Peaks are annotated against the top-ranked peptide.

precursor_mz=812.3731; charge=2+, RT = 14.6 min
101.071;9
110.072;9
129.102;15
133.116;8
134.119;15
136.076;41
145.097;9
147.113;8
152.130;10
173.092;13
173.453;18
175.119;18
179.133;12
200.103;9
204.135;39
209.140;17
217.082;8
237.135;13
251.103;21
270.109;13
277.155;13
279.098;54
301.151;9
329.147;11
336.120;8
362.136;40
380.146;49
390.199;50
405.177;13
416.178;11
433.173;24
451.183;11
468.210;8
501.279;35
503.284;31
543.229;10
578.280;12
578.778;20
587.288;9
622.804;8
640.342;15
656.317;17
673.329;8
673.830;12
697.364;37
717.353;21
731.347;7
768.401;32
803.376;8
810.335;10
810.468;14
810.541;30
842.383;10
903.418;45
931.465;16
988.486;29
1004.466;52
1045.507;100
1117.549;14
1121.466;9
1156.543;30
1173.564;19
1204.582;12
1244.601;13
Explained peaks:
* 147.113 = y1 +K
* 204.135 = y2 +G
* 390.199 = y4 +GE
* 503.284 = y5 +I
* 640.342 = y6 +H
* 697.364 = y7 +G
* 768.401 = y8 +A
* 931.465 = y9 +Y
* 988.486 = y10 +G
* 1045.507 = y11 +G
* 1173.564 = y12 +Q
* 587.288 = y12(2+)
* 1244.601 = y13 +A
* 622.804 = y13(2+)
* 673.329 = y14(2+) +T
* 279.098 = b2 +YD
* 380.146 = b3 +T
* 451.183 = b4 +A
* 1121.466 = b11
* 129.102 = y1-18
* 1156.543 = y12-17
* 578.280 = y12-18(2+)
* 578.778 = y12-17(2+)
* 362.136 = b3-18
* 433.173 = b4-18
* 251.103 = a2
* 803.376 = parent-18(2+)
* 145.097 = int. TA-28
* 173.092 = int. TA
* 200.103 = int. AQ
* 217.082 = int. DT
* 301.151 = int. TAQ
* 416.178 = int. DTAQ
* 101.071 = imm. Q
* 110.072 = imm. H
* 136.076 = imm. Y
* 673.830 = y14(2+) M+1
Peptide: YDTAQGGYAGHIGEGK
How sure: very high
Mods: none
Elemental formula: C70H102N20O25
Theoretical neutral mass: 1622.7325 Da
Bond coverage: 13 of 15
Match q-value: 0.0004
Precursor neutral mass: 1622.732 Da

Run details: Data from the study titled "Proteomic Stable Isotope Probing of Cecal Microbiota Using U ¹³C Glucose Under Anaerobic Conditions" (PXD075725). Sample conditions: organism: mouse cecal microbiota; treatment: 100% U-13C glucose labelling; medium: deoxygenated M9 medium with 0.3 g/L sodium thioglycolate; setting: anaerobic incubation. Enzyme used for proteolysis: trypsin. Data were collected with HCD fragmentation on Orbitrap Fusion Lumos.